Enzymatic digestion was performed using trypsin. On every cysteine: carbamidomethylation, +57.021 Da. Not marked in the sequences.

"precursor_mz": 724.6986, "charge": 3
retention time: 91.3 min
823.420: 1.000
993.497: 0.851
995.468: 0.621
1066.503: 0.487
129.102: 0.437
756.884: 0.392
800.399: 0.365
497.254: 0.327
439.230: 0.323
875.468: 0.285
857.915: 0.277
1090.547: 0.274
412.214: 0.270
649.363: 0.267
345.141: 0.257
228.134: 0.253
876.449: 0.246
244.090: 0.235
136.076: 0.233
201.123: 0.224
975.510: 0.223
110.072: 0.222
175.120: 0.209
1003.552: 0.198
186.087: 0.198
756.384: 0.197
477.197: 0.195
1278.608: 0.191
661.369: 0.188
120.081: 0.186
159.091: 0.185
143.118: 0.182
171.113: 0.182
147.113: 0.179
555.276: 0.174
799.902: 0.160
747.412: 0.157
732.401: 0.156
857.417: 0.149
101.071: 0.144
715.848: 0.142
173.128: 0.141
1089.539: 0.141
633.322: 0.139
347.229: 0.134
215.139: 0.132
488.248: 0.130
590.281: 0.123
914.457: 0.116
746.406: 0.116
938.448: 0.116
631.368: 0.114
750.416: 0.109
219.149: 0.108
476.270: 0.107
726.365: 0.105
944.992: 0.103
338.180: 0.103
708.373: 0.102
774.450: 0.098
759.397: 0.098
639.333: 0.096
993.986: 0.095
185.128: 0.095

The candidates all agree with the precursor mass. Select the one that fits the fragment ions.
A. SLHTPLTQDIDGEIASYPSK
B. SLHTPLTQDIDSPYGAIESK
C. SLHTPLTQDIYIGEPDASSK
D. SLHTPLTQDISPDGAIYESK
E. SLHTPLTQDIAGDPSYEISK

Candidate E. The matched b and y ions number 10 for A, 10 for B, 9 for C, 10 for D and 17 for E.

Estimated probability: 99%
Explained peaks: 147.113 = y1 | 347.229 = y3 | 476.270 = y4 | 639.333 = y5 | 726.365 = y6 | 823.420 = y7 | 412.214 = y7 2+ | 938.448 = y8 | 995.468 = y9 | 1066.503 = y10 | 201.123 = b2 | 338.180 = b3 | 439.230 = b4 | 649.363 = b6 | 750.416 = b7 | 993.497 = b9 | 497.254 = b9 2+ | 129.102 = y1-H2O | 732.401 = b7-H2O | 488.248 = b9-H2O 2+ | 173.128 = a2 | 185.128 = internal IA | 215.139 = internal LT | 345.141 = internal TQD | 477.197 = internal PSYE | 555.276 = internal PLTQD | 590.281 = internal PSYEI | 101.071 = imm(Q) | 110.072 = imm(H) | 136.076 = imm(Y)